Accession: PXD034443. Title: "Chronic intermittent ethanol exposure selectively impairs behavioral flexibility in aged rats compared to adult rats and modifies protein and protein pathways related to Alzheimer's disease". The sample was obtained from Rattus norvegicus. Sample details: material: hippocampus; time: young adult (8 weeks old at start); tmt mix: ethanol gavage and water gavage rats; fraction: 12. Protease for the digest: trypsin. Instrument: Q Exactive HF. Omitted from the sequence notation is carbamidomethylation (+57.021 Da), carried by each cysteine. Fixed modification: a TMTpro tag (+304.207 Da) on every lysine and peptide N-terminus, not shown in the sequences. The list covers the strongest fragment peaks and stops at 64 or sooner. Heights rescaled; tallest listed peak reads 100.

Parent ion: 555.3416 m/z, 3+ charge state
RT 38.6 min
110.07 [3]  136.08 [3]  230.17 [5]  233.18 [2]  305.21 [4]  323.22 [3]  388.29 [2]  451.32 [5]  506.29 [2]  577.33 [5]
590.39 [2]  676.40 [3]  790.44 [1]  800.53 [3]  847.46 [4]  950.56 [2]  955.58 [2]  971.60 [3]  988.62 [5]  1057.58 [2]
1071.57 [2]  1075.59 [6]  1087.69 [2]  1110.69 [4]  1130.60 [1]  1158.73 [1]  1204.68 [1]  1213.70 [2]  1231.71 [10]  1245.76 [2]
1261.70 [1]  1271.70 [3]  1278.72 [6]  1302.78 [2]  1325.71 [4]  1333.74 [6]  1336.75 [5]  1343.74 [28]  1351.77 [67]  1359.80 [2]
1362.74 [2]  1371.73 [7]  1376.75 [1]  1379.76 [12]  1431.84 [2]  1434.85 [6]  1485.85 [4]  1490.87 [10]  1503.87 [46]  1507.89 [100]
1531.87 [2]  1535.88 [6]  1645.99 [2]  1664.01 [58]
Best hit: GGSAVGGGPLRK
Conf.: 0.90
Modified residues: only the fixed ones
Formula: C60[13C]14H128N18[15N]4O20
Calculated mass: 1663.0026 Da
Error: +0.2 ppm
Matched intensity: 22%
Backbone bonds with an ion: 8 of 11
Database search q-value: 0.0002
Order not shown by the fragments: P9-R11
Ions assigned: 451.32 (y1); 988.62 (y7); 1087.69 (y8); 1158.73 (y9); 1245.76 (y10); 1302.78 (y11); 506.29 (b3); 577.33 (b4); 676.40 (b5); 790.44 (b7); 847.46 (b8); 1213.70 (b11); 590.39 (y2-NH3); 800.53 (y4-NH3); 971.60 (y7-NH3); 1664.01 (prec); 305.21 (intact tag)